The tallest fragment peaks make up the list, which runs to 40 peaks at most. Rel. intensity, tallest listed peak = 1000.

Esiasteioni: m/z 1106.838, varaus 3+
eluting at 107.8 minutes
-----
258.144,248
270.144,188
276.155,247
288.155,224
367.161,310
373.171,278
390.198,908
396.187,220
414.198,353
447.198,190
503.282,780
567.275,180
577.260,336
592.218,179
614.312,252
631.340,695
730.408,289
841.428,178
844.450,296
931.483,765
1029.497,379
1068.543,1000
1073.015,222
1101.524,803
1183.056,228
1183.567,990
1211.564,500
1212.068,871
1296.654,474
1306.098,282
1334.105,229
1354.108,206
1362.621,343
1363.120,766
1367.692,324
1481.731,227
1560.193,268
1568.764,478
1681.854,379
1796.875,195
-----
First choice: TVSSGYGGGMGYGSGGFDLSNALDHSNVQLNEK
Reliability: 0.99
Modifications: none
Theoretical neutral mass: 3317.4895 Da
Cleavages seen: 23 of 32
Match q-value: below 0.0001
From protein: Keratin 93 (krt94, A0A8C4ILG3)
Species: Dicentrarchus labrax
Fragment annotation:
- y9, 1068.543
- y10, 1183.567
- y3, 390.198
- y23++ iso1, 1212.068
- y21++, 1101.524
- y4, 503.282
- y27++ iso1, 1363.120
- y8, 931.483
- y5, 631.340
- y23++, 1211.564
- y14, 1568.764
- y11, 1296.654
- y19++, 1029.497
- y15, 1681.854
- b5-H2O, 414.198
- y27++, 1362.621
- b6-H2O, 577.260
- y12, 1367.692
- y7, 844.450
- y6, 730.408
- y3-NH3, 373.171
- y5-NH3, 614.312
- y2-H2O, 258.144
- y2, 276.155
- y26++, 1334.105
- y22++, 1183.056
- y13, 1481.731
- b3, 288.155
- y20++, 1073.015
- y27-NH3++, 1354.108
- y16, 1796.875
- b3-H2O, 270.144
- y15++, 841.428

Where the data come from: The sample derives from Dicentrarchus labrax. Experimental condition: material: liver; time: 85 days of feeding. enzyme=trypsin. MS instrument: Q Exactive.